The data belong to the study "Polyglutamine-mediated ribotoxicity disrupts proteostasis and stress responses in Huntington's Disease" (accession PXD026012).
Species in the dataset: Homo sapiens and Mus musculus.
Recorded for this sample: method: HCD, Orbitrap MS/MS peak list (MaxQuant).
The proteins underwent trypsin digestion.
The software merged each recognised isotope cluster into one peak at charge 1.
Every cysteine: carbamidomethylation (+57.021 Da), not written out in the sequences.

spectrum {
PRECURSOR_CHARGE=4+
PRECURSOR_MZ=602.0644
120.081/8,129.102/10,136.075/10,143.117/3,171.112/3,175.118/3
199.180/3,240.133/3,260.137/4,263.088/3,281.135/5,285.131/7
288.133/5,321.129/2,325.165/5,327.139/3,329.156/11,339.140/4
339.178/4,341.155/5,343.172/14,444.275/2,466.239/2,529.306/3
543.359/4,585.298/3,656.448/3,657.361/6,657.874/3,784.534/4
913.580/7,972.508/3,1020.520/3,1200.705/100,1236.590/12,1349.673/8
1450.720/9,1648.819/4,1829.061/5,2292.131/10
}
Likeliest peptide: LGIEKTDPTTLTDDEINRFAR
Match confidence: fairly high, 90%
Mods: none
Formula: C103H169N29O37
Precursor mass error: +2.1 ppm
Explained intensity: 20%
Residues whose order the peaks leave open: I3-D7, P8-T9, T12-D13, D14-A20
Fragment ions: 1236.590 is y10, 2292.131 is y20, 1450.720 is y12, 1349.673 is y11, 120.081 is imm. F, 1648.819 is y14, 1020.520 is y8, 175.118 is y1, 143.117 is a2, 171.112 is b2